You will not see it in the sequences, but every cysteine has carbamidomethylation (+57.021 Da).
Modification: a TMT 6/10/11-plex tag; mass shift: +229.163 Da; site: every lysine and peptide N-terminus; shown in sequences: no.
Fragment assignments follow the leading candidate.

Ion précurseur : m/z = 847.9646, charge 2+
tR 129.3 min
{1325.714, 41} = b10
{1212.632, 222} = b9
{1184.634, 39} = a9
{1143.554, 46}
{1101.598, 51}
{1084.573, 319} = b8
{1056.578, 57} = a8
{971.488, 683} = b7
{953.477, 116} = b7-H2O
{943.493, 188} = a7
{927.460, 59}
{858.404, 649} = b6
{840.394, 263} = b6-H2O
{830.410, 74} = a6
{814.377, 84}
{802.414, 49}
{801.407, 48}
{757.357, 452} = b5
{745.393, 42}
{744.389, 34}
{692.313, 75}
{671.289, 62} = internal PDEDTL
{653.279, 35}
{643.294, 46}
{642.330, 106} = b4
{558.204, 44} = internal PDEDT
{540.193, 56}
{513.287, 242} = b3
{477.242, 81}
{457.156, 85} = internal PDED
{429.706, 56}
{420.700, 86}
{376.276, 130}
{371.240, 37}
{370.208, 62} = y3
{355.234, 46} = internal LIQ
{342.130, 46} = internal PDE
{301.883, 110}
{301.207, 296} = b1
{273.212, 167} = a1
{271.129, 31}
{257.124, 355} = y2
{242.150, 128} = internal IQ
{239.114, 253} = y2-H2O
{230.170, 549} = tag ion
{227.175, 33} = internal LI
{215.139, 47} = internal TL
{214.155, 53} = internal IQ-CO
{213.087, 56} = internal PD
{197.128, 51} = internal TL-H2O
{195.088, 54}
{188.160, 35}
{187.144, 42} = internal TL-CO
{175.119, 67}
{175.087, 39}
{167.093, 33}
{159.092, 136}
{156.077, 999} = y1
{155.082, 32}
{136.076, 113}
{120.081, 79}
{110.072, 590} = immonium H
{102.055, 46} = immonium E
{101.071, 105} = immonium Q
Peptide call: APDEDTLIQLLTH
Certainty: confident, 99%
Modified residues: only the fixed ones
Elemental formula: C72[13C]4H124N17[15N]O25
Mass error: +3.4 ppm
Explained intensity: 81%
Cleavages seen: 11 of 12
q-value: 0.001
Protein's organism: Mus musculus
Neutral mass: 1693.915 Da
Cleavage: one end was not made by the enzyme
Order taken from the database: P2-D3

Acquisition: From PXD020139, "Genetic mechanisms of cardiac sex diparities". Taxon: Mus musculus. Recorded for this sample: material: heart; mixed conditions: sexes and strains or genotypes in one TMT set; fraction: 3. The peptides result from digestion with trypsin. Acquisition details: instrument Q Exactive HF, fragmentation HCD.